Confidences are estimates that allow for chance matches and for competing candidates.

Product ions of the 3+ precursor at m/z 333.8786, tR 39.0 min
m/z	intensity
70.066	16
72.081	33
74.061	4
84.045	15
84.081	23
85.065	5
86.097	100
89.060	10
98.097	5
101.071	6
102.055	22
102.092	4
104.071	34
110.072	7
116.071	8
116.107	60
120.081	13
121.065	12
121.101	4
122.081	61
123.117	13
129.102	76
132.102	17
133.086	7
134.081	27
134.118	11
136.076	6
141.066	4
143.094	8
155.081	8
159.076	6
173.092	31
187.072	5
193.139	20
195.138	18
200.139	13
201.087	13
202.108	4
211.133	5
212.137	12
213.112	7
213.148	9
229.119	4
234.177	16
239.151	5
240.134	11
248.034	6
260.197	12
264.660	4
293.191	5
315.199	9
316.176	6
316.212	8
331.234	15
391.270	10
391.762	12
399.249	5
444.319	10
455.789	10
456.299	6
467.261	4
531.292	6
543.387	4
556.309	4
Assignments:
132.102	y1 +L
260.197	y2 +K
331.234	y3 +A
444.319	y4 +I
543.387	y5 +V
201.087	b2 +AE
556.309	b5 +QKV
391.762	y7-NH3(2+)
455.789	y8-H2O(2+)
173.092	a2
72.081	imm. V
84.045	imm. E-H2O
84.081	imm. K-NH3
86.097	imm. L/I
101.071	imm. Q
102.055	imm. E
Best candidate: AEQKVIAKL (0.99)
PTMs: none
Monoisotopic mass: 998.6124 Da
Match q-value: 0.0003
Species: Homo sapiens
Observed mass: 998.614 Da

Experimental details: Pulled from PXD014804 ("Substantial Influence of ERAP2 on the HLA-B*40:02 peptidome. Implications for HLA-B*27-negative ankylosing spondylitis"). Source species: Homo sapiens. The sample: strain: HMy2.C1R transfected with HLA-B*40:02; material: B lymphoblastoid cells; extract: HLA class I-bound peptides (W6/32 immunoaffinity, acid elution). The peptides under study were measured in the absence of a protease digestion step. Run on Q Exactive, fragmented with HCD.